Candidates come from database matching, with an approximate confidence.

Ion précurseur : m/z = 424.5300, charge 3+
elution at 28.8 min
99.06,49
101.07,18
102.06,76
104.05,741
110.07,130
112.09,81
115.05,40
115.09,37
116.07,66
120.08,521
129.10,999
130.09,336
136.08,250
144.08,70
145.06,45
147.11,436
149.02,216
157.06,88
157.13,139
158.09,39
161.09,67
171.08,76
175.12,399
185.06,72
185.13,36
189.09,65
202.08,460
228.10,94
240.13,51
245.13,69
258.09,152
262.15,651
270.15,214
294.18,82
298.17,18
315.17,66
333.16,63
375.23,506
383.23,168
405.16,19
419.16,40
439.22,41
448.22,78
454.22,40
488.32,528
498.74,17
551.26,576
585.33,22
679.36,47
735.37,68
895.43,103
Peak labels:
147.11,y1 +K
294.18,y2 +F
454.22,y3 +C(cam)
551.26,y4 +P
679.36,y5 +K
895.43,y7 +SE
448.22,y7^2
498.74,y8^2 +T
129.10,y1-18
130.09,y1-17
439.22,y7-18^2
258.09,b3-18
405.16,PC(cam)F internal
102.06,imm(E)
104.05,imm(M)
120.08,imm(F)
Interpretation: MGSTSEKPC(cam)FK - confident
Mods: carbamidomethylation on C9 | Calculated monoisotopic mass: 1270.5686 Da | Backbone bonds with an ion: 7 of 10 | Order not fixed by the main ion series: M1-S3, S5-E6

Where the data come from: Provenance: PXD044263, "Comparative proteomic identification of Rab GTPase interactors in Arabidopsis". The sample under study is from Arabidopsis thaliana. Recorded for this sample: strain: Col-0; material: roots; treatment: naphthyl acetic acid; dose: 5 µM; time: 3 days after treatment (17 days growth); medium: 0.3x Murashige and Skoog, 1% sucrose, liquid; extract: anti-GFP co-immunoprecipitation of crosslinked microsomes. Proteolysis: trypsin. Acquisition instrument: Q Exactive.